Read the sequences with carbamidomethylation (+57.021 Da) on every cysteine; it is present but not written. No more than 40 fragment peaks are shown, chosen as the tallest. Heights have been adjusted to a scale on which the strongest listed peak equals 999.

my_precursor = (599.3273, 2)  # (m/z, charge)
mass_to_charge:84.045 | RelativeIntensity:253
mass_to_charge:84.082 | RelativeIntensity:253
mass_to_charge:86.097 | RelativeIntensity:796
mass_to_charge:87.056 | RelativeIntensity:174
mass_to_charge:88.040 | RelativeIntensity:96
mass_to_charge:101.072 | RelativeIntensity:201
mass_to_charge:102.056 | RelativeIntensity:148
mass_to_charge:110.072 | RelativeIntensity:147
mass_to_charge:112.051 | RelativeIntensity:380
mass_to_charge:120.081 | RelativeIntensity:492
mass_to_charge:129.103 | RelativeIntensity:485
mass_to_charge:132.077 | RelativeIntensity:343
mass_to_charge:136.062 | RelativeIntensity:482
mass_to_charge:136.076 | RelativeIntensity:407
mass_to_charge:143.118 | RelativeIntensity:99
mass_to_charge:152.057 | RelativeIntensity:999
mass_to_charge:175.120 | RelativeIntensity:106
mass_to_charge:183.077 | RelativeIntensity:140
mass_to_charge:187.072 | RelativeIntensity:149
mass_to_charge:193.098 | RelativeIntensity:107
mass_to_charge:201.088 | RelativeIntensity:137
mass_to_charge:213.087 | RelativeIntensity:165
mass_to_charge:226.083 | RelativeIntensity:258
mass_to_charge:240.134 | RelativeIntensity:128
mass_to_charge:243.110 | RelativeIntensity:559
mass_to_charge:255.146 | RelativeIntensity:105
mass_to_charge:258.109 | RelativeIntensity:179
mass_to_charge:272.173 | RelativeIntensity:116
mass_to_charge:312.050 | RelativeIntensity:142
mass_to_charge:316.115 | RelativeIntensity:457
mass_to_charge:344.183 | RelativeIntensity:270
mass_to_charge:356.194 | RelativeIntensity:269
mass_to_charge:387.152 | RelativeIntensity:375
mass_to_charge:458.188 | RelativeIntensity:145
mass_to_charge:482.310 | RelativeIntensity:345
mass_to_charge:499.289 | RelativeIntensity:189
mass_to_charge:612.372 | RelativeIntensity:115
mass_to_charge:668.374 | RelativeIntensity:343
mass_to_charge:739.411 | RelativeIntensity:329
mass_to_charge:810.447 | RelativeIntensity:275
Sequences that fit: not identified
Measured neutral mass: 1196.640 Da

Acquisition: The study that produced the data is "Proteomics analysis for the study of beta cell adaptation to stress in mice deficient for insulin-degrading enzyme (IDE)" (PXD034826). Organism: Mus musculus. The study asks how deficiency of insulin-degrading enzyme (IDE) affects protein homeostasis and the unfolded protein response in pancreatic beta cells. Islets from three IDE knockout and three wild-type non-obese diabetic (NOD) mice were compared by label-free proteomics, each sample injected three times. Experimental condition: strain: NOD; material: pancreatic islets. The peptides result from digestion with trypsin. Which instrument? timsTOF. The software merged each recognised isotope cluster into one peak at charge 1.